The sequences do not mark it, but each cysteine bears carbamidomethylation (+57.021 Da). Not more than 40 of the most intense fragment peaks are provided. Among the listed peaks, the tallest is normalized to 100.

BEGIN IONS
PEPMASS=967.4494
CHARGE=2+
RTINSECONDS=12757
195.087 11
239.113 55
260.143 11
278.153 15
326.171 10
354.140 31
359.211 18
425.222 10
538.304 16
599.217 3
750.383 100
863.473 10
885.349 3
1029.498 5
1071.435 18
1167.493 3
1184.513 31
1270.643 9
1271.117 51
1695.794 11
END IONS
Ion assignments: 278.153 y2+, 425.222 y3+, 538.304 y4+, 750.383 y6+, 863.473 y7+, 1695.794 y14+, 239.113 b2+, 354.140 b3+, 599.217 b5+, 885.349 b8+, 1071.435 b9+, 1184.513 b10+, 260.143 y2-H2O+, 1167.493 b10-NH3+, 326.171 internal-IPD
Assignment: THDMNTANWIPDLFMK, very high, 99%
Modifications: none
Matched intensity: 78%
Order not fixed by the main ion series: T1-H2, M4-N5, T6-N8, P11-D12, M15-K16

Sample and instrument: The sample analysed here came from Pseudomonas putida KT2440. Sample conditions: strain: PaW85 (KT2440 isogenic); material: whole cells; genotype: wild type; medium: M9 glucose + casamino acids; time: mid-log phase. Proteolysis was carried out with trypsin. Tandem mass spectra were obtained on LTQ Orbitrap XL.